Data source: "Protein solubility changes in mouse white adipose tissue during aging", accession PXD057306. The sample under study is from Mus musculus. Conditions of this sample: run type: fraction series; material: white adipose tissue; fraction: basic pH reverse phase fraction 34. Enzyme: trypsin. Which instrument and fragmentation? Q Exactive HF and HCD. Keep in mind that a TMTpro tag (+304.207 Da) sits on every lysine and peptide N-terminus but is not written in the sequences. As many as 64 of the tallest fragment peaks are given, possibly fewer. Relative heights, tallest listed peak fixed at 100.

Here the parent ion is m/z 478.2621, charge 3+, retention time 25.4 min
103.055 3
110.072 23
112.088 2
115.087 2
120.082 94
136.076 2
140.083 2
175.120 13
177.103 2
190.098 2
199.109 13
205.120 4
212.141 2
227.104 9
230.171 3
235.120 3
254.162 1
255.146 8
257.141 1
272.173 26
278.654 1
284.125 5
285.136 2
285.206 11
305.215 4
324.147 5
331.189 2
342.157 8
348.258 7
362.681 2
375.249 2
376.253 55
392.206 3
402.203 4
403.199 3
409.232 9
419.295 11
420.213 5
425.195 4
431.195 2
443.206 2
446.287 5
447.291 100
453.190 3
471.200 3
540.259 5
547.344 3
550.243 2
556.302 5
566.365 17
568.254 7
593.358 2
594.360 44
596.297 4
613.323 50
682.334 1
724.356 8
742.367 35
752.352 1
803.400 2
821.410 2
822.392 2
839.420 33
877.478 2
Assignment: AAFPEGFHPR, very strong
Mods: only the fixed ones; Formula: C61[13C]7H98N16[15N]2O16; Monoisotopic mass: 1431.7584 Da; Matched intensity: 89%; Bonds covered: 9 of 9; Species: Mus musculus; Measured neutral mass: 1431.764 Da
Peak labels:
103.055 3 ?
110.072 23 Imm-H
112.088 2 Imm-R-NH3
115.087 2 ?
120.082 94 Imm-F
136.076 2 ?
140.083 2 ?
175.120 13 y1
177.103 2 ?
190.098 2 ?
199.109 13 PE-CO internal
205.120 4 y3^2
212.141 2 ?
227.104 9 PE internal
230.171 3 ?
235.120 3 HP internal
254.162 1 y2-H2O
255.146 8 y2-NH3
257.141 1 FH-CO internal
272.173 26 y2
278.654 1 y4^2
284.125 5 PEG internal
285.136 2 FH internal
285.206 11 ?
305.215 4 whole tag
324.147 5 ?
331.189 2 ?
342.157 8 GFH internal
348.258 7 a1
362.681 2 y6-H2O^2
375.249 2 ?
376.253 55 b1
392.206 3 y3-NH3
402.203 4 ?
403.199 3 ?
409.232 9 y3
419.295 11 a2
420.213 5 y7^2
425.195 4 ?
431.195 2 FPEG internal
443.206 2 ?
446.287 5 ?
447.291 100 b2
453.190 3 ?
471.200 3 EGFH internal
540.259 5 ?
547.344 3 ?
550.243 2 ?
556.302 5 y4
566.365 17 a3
568.254 7 PEGFH internal
593.358 2 ?
594.360 44 b3
596.297 4 y5-NH3
613.323 50 y5
682.334 1 ?
724.356 8 y6-H2O
742.367 35 y6
752.352 1 ?
803.400 2 ?
821.410 2 y7-H2O
822.392 2 y7-NH3
839.420 33 y7
877.478 2 b6